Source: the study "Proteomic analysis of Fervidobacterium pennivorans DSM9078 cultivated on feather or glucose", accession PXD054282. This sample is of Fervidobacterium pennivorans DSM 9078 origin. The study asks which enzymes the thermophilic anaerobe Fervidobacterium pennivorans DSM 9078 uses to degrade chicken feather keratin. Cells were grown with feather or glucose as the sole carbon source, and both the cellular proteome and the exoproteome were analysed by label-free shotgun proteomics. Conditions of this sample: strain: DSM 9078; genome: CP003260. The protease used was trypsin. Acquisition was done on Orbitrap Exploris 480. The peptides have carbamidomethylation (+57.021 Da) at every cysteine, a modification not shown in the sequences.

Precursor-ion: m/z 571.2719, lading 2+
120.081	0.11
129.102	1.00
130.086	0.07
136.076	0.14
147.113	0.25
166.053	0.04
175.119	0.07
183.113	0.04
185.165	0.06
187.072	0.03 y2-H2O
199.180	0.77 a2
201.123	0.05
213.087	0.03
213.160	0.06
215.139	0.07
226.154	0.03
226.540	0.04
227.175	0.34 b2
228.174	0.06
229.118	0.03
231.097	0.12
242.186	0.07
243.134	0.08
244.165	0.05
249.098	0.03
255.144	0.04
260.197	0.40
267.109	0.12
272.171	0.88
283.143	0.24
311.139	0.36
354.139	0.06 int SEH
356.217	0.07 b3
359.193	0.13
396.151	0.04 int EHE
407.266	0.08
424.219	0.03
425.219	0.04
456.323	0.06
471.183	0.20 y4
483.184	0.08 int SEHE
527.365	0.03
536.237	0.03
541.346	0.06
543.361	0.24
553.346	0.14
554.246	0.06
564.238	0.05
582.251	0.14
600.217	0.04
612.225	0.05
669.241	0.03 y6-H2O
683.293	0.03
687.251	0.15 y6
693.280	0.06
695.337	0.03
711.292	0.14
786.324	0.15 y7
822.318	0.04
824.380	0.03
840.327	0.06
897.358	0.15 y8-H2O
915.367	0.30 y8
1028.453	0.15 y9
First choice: ILEVSEHEEG (secure, 99%)
Modifications: none | Formula: C48H76N12O20 | Calculated mass: 1140.5299 Da | Precursor error: -0.6 ppm | Explained intensity: 29% | Bonds covered: 5 of 9 | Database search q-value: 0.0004 | Source protein: Cell division protein ZapB (Ferpe_1467, H9UDE3) | Position in protein: 74-83 | Precursor neutral mass: 1140.529 Da | Residues the ladder does not order: S5-E6, H7-G10